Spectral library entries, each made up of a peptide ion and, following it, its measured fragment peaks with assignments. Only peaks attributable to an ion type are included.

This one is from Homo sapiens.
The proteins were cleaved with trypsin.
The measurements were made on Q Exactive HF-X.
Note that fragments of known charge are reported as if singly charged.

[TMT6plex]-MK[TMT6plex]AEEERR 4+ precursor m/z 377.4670
102.055:45 [E immonium]
112.087:55 [R-NH3 immonium]
158.093:19 [y1-NH3]
166.114:94 [y2 2+]
175.119:210 [y1]
222.122:15 [y3-NH3 2+]
230.170:999 [intact tag]
230.636:188 [y3 2+]
286.152:20 [y4-H2O 2+]
295.157:58 [y4 2+]
314.194:17 [y2-NH3]
361.211:20 [b1]
443.237:15 [y3-NH3]
588.823:22 [b6 2+]
690.474:34 [a2]
718.469:68 [b2]
761.511:43 [a3]
789.508:59 [b3]
890.556:71 [a4]
918.550:77 [b4]
1047.594:80 [b5]
1146.640:26 [y7]
1506.850:316 [precursor]
Confidence: 99%

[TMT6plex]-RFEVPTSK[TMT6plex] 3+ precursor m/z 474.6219
102.055:71 [E immonium]
112.087:67 [R-NH3 immonium]
120.081:107 [F immonium]
230.170:844 [intact tag]
376.275:433 [y1]
445.297:118 [y2-H2O]
463.308:371 [y2]
505.345:55 [a2]
516.313:109 [b2-NH3]
564.355:339 [y3]
634.387:388 [a3]
645.356:274 [b3-NH3]
661.408:383 [y4]
662.381:999 [b3]
733.455:323 [a4]
744.424:103 [b4-NH3]
761.449:141 [b4]
858.503:76 [b5]
1421.849:608 [precursor]
Confidence: 99%

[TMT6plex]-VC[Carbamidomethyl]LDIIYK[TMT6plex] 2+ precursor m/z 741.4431
133.043:29 [C(cam) immonium]
136.076:62 [Y immonium]
230.170:999 [intact tag]
301.243:182 [a1]
329.239:216 [b1]
376.276:352 [y1]
389.149:89 [int. C[Carbamidomethyl]LD]
461.274:32 [a2]
489.269:131 [b2]
502.233:33 [int. C[Carbamidomethyl]LDI]
539.339:225 [y2]
574.359:35 [a3]
602.353:36 [b3]
652.423:129 [y3]
717.380:455 [b4]
765.508:136 [y4]
802.471:28 [a5]
830.465:189 [b5]
880.537:65 [y5]
943.548:133 [b6]
993.617:39 [y6]
1106.608:28 [b7]
1153.649:79 [y7]
1481.881:843 [precursor]
Confidence: 99%

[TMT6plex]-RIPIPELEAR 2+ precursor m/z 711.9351
102.055:201 [E immonium]
112.087:135 [R-NH3 immonium]
158.092:153 [y1-NH3]
175.119:999 [y1]
230.170:661 [intact tag]
246.156:880 [y2]
386.271:434 [b1]
468.297:158 [b6 2+]
482.328:147 [b2-NH3]
488.283:212 [y4]
692.466:158 [b4-NH3]
714.378:123 [y6]
924.515:447 [y8]
935.587:150 [b6]
1037.599:258 [y9]
1149.721:282 [a8]
1177.714:457 [b8]
Confidence: 99%

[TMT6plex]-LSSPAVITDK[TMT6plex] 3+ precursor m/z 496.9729
169.097:21 [int. PA]
187.144:47 [int. IT-CO]
215.139:40 [int. IT]
230.170:462 [intact tag]
315.259:77 [a1]
343.254:149 [b1]
376.276:532 [y1]
430.287:106 [b2]
489.324:42 [a3]
491.303:370 [y2]
499.308:139 [b3-H2O]
517.319:429 [b3]
574.341:22 [y3-H2O]
586.377:53 [a4]
592.351:644 [y3]
596.361:29 [b4-H2O]
614.371:17 [b4]
657.414:253 [a5]
685.409:999 [b5]
705.435:155 [y4]
756.483:170 [a6]
784.478:326 [b6]
804.504:19 [y5]
Confidence: 99%